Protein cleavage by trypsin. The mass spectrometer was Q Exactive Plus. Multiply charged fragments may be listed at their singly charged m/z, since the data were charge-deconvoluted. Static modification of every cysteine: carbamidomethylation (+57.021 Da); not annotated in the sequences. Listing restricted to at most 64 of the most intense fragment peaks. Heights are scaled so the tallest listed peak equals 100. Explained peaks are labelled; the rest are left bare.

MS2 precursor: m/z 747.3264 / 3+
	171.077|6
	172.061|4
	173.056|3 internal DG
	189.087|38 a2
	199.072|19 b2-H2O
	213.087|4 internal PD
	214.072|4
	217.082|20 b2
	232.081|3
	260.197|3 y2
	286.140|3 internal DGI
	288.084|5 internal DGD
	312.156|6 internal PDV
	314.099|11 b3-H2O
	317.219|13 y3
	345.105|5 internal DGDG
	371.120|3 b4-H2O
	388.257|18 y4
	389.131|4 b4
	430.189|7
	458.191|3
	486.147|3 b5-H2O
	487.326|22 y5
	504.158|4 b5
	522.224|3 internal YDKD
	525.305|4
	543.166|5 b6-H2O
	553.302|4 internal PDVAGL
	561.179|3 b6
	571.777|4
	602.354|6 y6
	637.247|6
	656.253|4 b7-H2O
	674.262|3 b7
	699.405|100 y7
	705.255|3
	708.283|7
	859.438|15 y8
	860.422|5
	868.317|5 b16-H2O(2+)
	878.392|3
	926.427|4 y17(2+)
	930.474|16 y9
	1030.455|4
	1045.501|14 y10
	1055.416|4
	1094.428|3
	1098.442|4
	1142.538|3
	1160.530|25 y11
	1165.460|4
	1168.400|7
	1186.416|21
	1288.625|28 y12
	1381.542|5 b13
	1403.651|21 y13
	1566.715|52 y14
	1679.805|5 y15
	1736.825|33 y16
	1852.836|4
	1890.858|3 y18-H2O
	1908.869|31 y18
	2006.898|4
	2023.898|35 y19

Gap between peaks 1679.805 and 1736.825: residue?
The gap is 57.020, which matches glycine (G), residue mass 57.021.

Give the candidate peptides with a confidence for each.
DTDGDGIYDKDDACPDVAGLK [confident, 99%]

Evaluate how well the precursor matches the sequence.
The deviation from the calculated m/z of 747.3268 is -0.6 ppm.